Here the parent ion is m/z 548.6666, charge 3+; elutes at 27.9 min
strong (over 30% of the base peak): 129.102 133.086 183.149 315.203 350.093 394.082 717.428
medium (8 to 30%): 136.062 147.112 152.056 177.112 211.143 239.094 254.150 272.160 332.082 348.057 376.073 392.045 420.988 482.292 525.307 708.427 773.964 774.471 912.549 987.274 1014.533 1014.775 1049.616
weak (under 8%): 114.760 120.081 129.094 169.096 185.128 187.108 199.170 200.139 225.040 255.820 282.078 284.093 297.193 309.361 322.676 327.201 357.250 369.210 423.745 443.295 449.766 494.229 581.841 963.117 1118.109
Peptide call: PIGTIIHNIELKPAK
Confidence in the match: 99%
Formula: C76H130N20O20; Calculated mass: 1642.9770 Da; Precursor mass error: +0.6 ppm; Share of listed intensity explained: 50%; Cleavages seen: 10 of 14; Species: Caulobacter vibrioides; Precursor neutral mass: 1642.978 Da
Assignments:
ion	m/z
y1	147.112
y3	315.203
y4	443.295
y8	912.549
y9	1049.616
y9^2	525.307
y10^2	581.841
y13^2	717.428
y14^2	773.964
b2	211.143
b4	369.210
b5	482.292
b8^2	423.745
y1-H2O	129.102
y2-H2O	200.139
y3-H2O	297.193
y13-H2O^2	708.427
a2	183.149
PA internal	169.096
IGT-H2O internal	254.150
IGT internal	272.160

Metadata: The sample was sourced from Caulobacter vibrioides NA1000. Cells lysed by pressure disruption, TCA/acetone protein precipitation, Lys-C/trypsin digestion, SCX fractionation, Fe-IMAC phosphopeptide enrichment; nano-LC C18 reversed phase, Q Exactive data-dependent MS/MS, positive mode. The sample: strain: NA1000; material: cells; genotype: wild type; time: exponential phase; medium: PYE; extract: SCX fraction, IMAC phosphopeptide enrichment. The proteins underwent trypsin digestion. Peptides were fragmented with HCD and the spectra were recorded on Q Exactive.